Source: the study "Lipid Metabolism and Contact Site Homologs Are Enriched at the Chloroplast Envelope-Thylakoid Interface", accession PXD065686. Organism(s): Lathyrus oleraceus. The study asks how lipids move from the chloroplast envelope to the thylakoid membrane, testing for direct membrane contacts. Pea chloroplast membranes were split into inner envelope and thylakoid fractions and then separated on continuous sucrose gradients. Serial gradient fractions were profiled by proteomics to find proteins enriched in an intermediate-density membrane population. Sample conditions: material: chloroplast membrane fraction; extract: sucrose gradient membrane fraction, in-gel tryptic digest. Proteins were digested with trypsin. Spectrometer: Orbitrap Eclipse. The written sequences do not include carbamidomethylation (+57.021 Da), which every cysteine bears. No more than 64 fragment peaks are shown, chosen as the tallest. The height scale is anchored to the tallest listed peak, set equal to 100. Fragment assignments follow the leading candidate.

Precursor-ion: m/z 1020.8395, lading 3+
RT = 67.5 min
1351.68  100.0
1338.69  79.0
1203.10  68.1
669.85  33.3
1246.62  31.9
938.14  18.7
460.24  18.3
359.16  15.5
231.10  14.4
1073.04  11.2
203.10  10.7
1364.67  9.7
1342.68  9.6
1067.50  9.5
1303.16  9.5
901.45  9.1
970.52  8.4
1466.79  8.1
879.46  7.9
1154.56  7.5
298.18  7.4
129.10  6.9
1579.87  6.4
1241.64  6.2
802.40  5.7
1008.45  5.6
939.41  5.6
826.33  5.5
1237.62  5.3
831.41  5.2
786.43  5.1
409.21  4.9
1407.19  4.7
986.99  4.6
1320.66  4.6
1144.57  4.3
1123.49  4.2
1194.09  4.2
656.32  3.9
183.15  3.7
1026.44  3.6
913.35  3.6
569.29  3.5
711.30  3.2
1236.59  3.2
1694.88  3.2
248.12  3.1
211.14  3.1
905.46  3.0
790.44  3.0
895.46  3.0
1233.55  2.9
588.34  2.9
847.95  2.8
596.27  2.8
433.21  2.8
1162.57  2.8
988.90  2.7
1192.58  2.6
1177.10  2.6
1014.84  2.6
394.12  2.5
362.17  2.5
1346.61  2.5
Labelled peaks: 1351.68 [y25^2+]; 1338.69 [y13]; 1203.10 [y22^2+]; 669.85 [y13^2+]; 1246.62 [y23^2+]; 460.24 [y4]; 359.16 [b3]; 231.10 [b2]; 1073.04 [y20^2+]; 203.10 [a2]; 1342.68 [y25-H2O^2+]; 1303.16 [y24^2+]; 901.45 [y25^3+]; 970.52 [y9]; 1466.79 [y14]; 1154.56 [y21^2+]; 298.18 [int. PLS]; 129.10 [y1-H2O]; 1579.87 [y15]; 1241.64 [y12]; 1237.62 [y23-H2O^2+]; 786.43 [y7]; 1407.19 [y26-NH3^2+]; 986.99 [y18^2+]; 1320.66 [y13-H2O]; 1144.57 [y11]; 1194.09 [y22-H2O^2+]; 656.32 [b6]; 183.15 [int. PL-CO]; 569.29 [b5]; 711.30 [int. PYTAYD]; 1694.88 [y16]; 211.14 [int. PL]; 905.46 [y17^2+]; 790.44 [y15^2+]; 588.34 [y5]; 847.95 [y16^2+]; 596.27 [int. PYTAY]; 433.21 [int. PYTA]; 1014.84 [precursor-H2O^3+]; 394.12 [int. YDD]
Sequence: TEQPLSPYTAYDDLKPPSSPSPTKPSEK
How sure: 0.99
Modified residues: none; Molecular formula: C136H210N32O48; Theoretical neutral mass: 3059.4975 Da; Bonds covered: 19 of 27